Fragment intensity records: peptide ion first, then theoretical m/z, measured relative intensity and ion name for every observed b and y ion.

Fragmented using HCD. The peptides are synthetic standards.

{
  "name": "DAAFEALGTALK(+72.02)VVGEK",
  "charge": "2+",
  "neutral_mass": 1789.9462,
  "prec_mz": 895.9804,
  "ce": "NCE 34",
  "mass": [147.1128, 187.0713, 258.1085, 333.1768, 405.1768, 432.2453, 531.3137, 534.2195, 605.2566, 731.4298, 844.5139, 1073.6201, 1186.7042, 1257.7413],
  "RelativeIntensity": [95, 100, 86, 43, 16, 52, 96, 18, 16, 29, 20, 55, 30, 26],
  "ann": ["y1", "b2", "b3", "y3", "b4", "y4", "y5", "b5", "b6", "y6", "y7", "y10", "y11", "y12"]
}

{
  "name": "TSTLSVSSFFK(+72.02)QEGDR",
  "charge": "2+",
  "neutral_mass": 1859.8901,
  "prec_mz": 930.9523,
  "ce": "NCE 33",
  "mass": [175.1190, 189.0870, 290.1347, 347.1674, 476.2100, 593.2804, 604.2686, 693.3510, 786.3831, 786.3887, 804.3846, 951.4531, 1098.5215, 1185.5535, 1272.5854, 1371.6539, 1385.6947, 1458.6859],
  "RelativeIntensity": [100, 11, 8, 12, 13, 8, 15, 8, 9, 9, 21, 19, 75, 17, 41, 21, 11, 19],
  "ann": ["y1", "b2", "b3", "y3", "y4", "y9^2", "y5", "b12^2", "b14^2", "y13^2", "y6", "y7", "y8", "y9", "y10", "y11", "b12", "y12"]
}

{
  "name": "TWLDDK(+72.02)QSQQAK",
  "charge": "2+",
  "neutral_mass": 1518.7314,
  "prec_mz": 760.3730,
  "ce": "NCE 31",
  "mass": [147.1128, 218.1499, 288.1343, 345.1825, 346.2085, 401.2183, 416.1978, 445.2405, 474.2671, 480.2271, 561.2991, 616.8095, 687.3203, 689.3577, 709.8492, 831.3883, 889.4738, 959.4469, 1004.5007, 1119.5277, 1174.5375, 1232.6117, 1302.5961, 1418.6910],
  "RelativeIntensity": [23, 14, 100, 1, 9, 9, 3, 1, 4, 3, 25, 1, 2, 20, 6, 1, 17, 1, 20, 49, 1, 60, 1, 1],
  "ann": ["y1", "y2", "b2", "y6^2", "y3", "b3", "b6^2", "y7^2", "y4", "b7^2", "y5", "y10^2", "b11^2", "y6", "y11^2", "b6", "y7", "b7", "y8", "y9", "b9", "y10", "b10", "y11"]
}

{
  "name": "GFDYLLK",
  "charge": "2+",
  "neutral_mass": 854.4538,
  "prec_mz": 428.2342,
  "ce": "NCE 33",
  "mass": [147.1128, 205.0972, 260.1969, 320.1241, 373.2809, 536.3442, 651.3712],
  "RelativeIntensity": [66, 33, 100, 6, 20, 18, 47],
  "ann": ["y1", "b2", "y2", "b3", "y3", "y4", "y5"]
}

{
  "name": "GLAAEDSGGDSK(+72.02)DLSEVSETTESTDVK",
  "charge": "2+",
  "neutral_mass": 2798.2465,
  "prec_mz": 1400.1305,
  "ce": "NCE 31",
  "mass": [147.1128, 171.1128, 242.1499, 246.1812, 313.1870, 361.2082, 442.2296, 462.2558, 549.2878, 557.2566, 644.2886, 678.3304, 694.8124, 701.3101, 706.3254, 758.3315, 779.3781, 873.3585, 880.4258, 960.3905, 1009.4684, 1096.5005, 1160.5066, 1195.5688, 1275.5336, 1324.6115, 1327.0778, 1388.6176, 1411.6434, 1524.7275, 1604.6923, 1703.7606, 1790.7926, 1839.8706, 1919.8352, 1926.9026],
  "RelativeIntensity": [19, 6, 18, 39, 18, 19, 6, 20, 29, 8, 18, 28, 14, 4, 6, 3, 31, 6, 53, 14, 12, 100, 6, 60, 9, 15, 6, 2, 39, 9, 5, 2, 6, 14, 8, 5],
  "ann": ["y1", "b2", "b3", "y2", "b4", "y3", "b5", "y4", "y5", "b6", "b7", "y6", "b14^2", "b8", "y13^2", "b9", "y7", "b10", "y8", "b11", "y9", "y10", "b12", "y11", "b13", "y12", "b26^2", "b14", "y13", "y14", "b16", "b17", "b18", "y16", "b19", "y17"]
}

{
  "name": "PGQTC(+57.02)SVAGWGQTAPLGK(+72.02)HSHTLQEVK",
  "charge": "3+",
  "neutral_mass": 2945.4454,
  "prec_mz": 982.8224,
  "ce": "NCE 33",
  "mass": [147.1128, 155.0815, 246.1812, 283.1401, 375.2238, 384.1878, 503.2824, 539.7856, 616.3665, 639.8437, 668.3544, 717.4141, 773.4229, 808.9414, 854.4730, 858.3774, 859.4652, 941.5051, 952.0052, 1003.4811, 1045.0449, 1073.5557, 1078.5640, 1101.4781, 1109.0742, 1158.6084, 1202.1244, 1278.6801, 1335.7015, 1448.7856, 1545.8384, 1616.8755, 1717.9232, 1903.0032],
  "RelativeIntensity": [35, 15, 34, 87, 18, 39, 17, 9, 15, 5, 18, 30, 83, 19, 28, 33, 18, 47, 37, 17, 13, 42, 38, 19, 43, 11, 16, 11, 33, 10, 100, 17, 15, 5],
  "ann": ["y1", "b2", "y2", "b3", "y3", "b4", "y4", "y9^2", "y5", "y10^2", "y11^2", "y6", "y13^2", "y14^2", "y7", "b9", "y15^2", "y8", "y17^2", "b19^2", "y18^2", "y19^2", "y9", "b11", "y20^2", "y21^2", "y22^2", "y10", "y11", "y12", "y13", "y14", "y15", "y17"]
}